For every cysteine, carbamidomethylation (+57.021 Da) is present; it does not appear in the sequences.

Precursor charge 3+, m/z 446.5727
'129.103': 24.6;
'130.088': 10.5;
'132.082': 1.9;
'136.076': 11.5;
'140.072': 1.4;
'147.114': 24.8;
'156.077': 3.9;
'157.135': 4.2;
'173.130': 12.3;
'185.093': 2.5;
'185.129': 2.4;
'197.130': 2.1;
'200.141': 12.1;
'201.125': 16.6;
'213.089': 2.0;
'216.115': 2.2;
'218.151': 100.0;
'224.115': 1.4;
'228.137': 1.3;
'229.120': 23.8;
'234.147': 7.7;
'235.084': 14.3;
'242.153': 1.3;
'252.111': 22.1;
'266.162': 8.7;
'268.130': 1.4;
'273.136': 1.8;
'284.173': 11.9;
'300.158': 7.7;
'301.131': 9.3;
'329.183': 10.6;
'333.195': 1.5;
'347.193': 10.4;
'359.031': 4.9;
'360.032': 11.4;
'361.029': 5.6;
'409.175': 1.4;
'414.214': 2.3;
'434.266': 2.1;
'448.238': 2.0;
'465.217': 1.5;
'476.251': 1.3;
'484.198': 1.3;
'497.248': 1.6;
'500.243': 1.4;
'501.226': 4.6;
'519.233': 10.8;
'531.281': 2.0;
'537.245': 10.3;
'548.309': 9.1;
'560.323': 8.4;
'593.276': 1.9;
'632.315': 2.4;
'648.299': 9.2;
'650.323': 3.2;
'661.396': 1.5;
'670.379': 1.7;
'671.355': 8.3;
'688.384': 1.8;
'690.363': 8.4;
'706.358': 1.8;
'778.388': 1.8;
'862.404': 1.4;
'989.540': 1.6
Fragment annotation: 129.103 -> y1-18; 130.088 -> y1-17; 136.076 -> imm. Y; 147.114 -> y1; 224.115 -> a2; 235.084 -> b2-17; 252.111 -> b2; 266.162 -> y2-18; 284.173 -> y2; 414.214 -> IYH internal; 519.233 -> b5-18; 537.245 -> b5; 560.323 -> y4; 632.315 -> b6-18; 650.323 -> b6; 671.355 -> y5-17; 688.384 -> y5; 778.388 -> b7; 989.540 -> y8
Ranked matches:
#1 NHPSTLQIYHK	99%
Mods: none
Calculated monoisotopic mass: 1336.6888 Da
Intensity explained: 36%
Cleavages seen: 7 of 10
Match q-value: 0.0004
Neutral mass: 1336.696 Da
Order not fixed by the main ion series: N1-H2, S4-T5, I8-Y9

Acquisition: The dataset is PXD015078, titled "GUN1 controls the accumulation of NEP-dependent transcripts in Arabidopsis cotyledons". Sample origin: Arabidopsis thaliana. Recorded for this sample: strain: Col-0; genotype: wild type; material: seedlings (cotyledons); treatment: lincomycin; time: 6 days after sowing; extract: soluble protein fraction. Digestion: trypsin. Acquired on Q Exactive.